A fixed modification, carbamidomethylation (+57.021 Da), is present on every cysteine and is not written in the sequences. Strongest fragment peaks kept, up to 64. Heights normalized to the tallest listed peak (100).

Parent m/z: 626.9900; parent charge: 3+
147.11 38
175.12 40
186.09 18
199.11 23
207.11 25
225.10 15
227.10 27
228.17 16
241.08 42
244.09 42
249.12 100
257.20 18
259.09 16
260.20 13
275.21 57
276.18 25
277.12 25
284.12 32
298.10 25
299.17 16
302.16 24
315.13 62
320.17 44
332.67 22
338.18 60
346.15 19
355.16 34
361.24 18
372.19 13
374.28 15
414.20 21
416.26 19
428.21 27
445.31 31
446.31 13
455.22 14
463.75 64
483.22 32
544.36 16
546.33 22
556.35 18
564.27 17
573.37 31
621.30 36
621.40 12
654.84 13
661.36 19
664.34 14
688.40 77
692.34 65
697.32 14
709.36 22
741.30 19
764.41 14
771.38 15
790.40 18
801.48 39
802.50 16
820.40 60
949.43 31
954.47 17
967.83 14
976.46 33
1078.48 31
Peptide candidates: {"LSHPEGAQEEIDQAVKK": "99%"}
Modified residues: none
Chemical formula: C80H131N23O29
Precursor mass error: -0.1 ppm
Matched intensity: 50%
Backbone bonds with an ion: 13 of 16
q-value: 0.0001
From protein: Phosphoacetylglucosamine mutase (MMYC01_202343, A0A175WE09)
Organism: Madurella mycetomatis
Observed mass: 1877.948 Da
Residues whose order the peaks leave open: L1-H3, P4-E5
Ions assigned:
- y1+, 147.11
- y2-H2O+, 257.20
- y2+, 275.21
- int PEG, 284.12
- int QAV, 299.17
- int DQA, 315.13
- b3-H2O+, 320.17
- b3+, 338.18
- int PEGA, 355.16
- y3+, 374.28
- int DQAV, 414.20
- int IDQA, 428.21
- y4+, 445.31
- int PEGAQ, 483.22
- y5-NH3+, 556.35
- b5+, 564.27
- y5+, 573.37
- b6+, 621.30
- a7+, 664.34
- y6+, 688.40
- b7+, 692.34
- y14++, 771.38
- y7+, 801.48
- b8+, 820.40
- b9+, 949.43
- b10+, 1078.48

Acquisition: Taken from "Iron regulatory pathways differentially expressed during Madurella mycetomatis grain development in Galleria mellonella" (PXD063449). The sample derives from Madurella mycetomatis. Experimental condition: strain: MM55; material: mycelia; treatment: iron limitation; time: 7 days; medium: iron-deplete yeast nitrogen base with glucose and glutamine, pH 6.5; extract: SDS lysate, FASP tryptic digest. The protease used was trypsin. Spectra from Q Exactive, fragmentation method HCD.